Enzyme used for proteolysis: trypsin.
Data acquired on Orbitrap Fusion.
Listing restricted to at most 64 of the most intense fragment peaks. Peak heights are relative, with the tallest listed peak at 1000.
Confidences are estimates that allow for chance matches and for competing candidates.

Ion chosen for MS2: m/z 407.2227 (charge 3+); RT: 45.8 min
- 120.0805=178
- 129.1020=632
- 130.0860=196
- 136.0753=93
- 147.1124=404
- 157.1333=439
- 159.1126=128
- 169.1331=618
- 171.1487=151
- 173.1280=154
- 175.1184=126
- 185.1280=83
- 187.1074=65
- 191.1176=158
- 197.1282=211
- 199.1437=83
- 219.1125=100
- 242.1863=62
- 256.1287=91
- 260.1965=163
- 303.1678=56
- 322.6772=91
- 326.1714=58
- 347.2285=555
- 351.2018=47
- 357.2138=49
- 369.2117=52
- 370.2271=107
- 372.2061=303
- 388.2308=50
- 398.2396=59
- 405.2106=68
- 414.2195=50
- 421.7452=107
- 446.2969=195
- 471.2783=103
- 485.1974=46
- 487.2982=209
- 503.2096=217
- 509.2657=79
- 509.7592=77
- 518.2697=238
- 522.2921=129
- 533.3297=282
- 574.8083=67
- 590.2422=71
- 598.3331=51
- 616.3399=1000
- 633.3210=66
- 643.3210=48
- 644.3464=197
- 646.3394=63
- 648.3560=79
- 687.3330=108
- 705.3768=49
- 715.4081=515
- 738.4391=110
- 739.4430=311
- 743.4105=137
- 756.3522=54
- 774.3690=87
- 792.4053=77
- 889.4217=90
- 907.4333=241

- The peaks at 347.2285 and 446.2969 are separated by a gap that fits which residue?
  Measured gap 99.0684 versus residue mass 99.0684: a match to valine (V).

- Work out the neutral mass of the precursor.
  The expression (m/z − 1.00728) × 3 evaluates to 1218.646 Da.

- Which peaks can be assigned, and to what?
  129.1020 -> y1-H2O, 347.2285 -> y3, 157.1333 -> a2, 147.1124 -> y1, 533.3297 -> y5, 907.4333 -> y9, 518.2697 -> y10++, 130.0860 -> y1-NH3, 446.2969 -> y4, 260.1965 -> y2, 687.3330 -> b7, 889.4217 -> y9-H2O, 774.3690 -> b8, 185.1280 -> b2, 509.2657 -> y10-H2O++, 648.3560 -> y6, 792.4053 -> y8, 509.7592 -> y10-NH3++, 574.8083 -> y11++, 242.1863 -> y2-H2O, 756.3522 -> b8-H2O, 357.2138 -> internal-LKN[Deamidated], 705.3768 -> y7

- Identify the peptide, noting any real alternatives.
  1. ALKN[Deamidated]SGDSVSLK: 0.99

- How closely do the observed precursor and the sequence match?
  Calc. m/z 407.2225, error +0.6 ppm.

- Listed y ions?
  y1, y2, y3, y4, y5, y6, y7, y8, y9, y10 and y11.

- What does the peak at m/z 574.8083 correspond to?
  Peak at m/z 574.8083, assigned y11++: the last 11 residues (LKNSGDSVSLK), charge 2+.

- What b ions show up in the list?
  b2, b7 and b8.